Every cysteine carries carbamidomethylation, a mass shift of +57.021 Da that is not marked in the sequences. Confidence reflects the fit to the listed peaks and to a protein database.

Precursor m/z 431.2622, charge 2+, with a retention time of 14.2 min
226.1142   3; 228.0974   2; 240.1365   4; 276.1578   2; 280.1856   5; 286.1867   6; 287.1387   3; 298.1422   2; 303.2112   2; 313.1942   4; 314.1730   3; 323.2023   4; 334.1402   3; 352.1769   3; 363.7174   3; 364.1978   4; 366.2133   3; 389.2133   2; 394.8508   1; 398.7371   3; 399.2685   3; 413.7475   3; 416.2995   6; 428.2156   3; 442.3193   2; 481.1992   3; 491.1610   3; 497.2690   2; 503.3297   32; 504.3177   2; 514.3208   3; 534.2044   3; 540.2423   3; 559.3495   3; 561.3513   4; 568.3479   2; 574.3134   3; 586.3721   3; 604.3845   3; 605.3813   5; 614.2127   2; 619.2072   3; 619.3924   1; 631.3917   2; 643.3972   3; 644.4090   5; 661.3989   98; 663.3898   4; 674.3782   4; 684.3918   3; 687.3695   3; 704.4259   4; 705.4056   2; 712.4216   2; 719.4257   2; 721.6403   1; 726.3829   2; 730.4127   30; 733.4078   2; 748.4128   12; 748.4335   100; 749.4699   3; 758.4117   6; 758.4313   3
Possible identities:
1. LSGTSLKR	almost certain
Modified residues: none
Formula: C36H68N12O12
Mass error: +2.2 ppm
Intensity explained: 66%
Backbone bonds with an ion: 6 of 7
Protein match: TonB-dependent receptor (CCNA_03263, A0A0H3CCQ2)
Position in protein: 203-210
Organism: Caulobacter vibrioides
Precursor neutral mass: 860.510 Da
Residues whose order the peaks leave open: K7-R8
Peaks accounted for:
| m/z | ion |
|---|---|
| 240.1365 | b3-H2O |
| 286.1867 | y2-NH3 |
| 303.2112 | y2 |
| 399.2685 | y3-NH3 |
| 416.2995 | y3 |
| 428.2156 | b5-H2O |
| 503.3297 | y4 |
| 586.3721 | y5-H2O |
| 604.3845 | y5 |
| 643.3972 | y6-H2O |
| 661.3989 | y6 |
| 730.4127 | y7-H2O |
| 748.4335 | y7 |

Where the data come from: The analysed material came from Caulobacter vibrioides NA1000. The sample: strain: NA1000; material: whole cells. Proteins were proteolysed with trypsin. Instrument for these spectra: timsTOF Pro.